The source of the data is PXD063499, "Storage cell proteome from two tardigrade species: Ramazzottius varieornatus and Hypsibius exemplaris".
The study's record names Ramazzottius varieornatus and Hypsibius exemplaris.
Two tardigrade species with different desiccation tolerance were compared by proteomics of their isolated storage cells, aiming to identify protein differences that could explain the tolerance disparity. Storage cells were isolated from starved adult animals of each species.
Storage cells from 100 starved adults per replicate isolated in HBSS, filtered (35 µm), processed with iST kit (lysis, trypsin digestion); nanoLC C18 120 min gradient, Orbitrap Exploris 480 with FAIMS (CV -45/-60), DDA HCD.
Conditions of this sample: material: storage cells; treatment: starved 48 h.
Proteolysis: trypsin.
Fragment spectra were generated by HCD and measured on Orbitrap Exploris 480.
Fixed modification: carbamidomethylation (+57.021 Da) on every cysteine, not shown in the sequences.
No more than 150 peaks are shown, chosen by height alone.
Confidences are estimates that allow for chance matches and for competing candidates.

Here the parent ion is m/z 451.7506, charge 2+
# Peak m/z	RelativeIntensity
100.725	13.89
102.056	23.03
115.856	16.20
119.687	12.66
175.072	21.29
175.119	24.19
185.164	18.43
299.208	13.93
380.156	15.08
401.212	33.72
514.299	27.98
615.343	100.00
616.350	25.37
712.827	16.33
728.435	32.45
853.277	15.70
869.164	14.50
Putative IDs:
1. SSITIPER - firm
Modifications: none
Bonds covered: 5 of 7
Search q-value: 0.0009
Taxon: Hypsibius exemplaris
Precursor neutral mass: 901.487 Da
Assignments:
102.056,imm. E
175.072,b2
175.119,y1
401.212,y3
514.299,y4
615.343,y5
616.350,y5 isotope
728.435,y6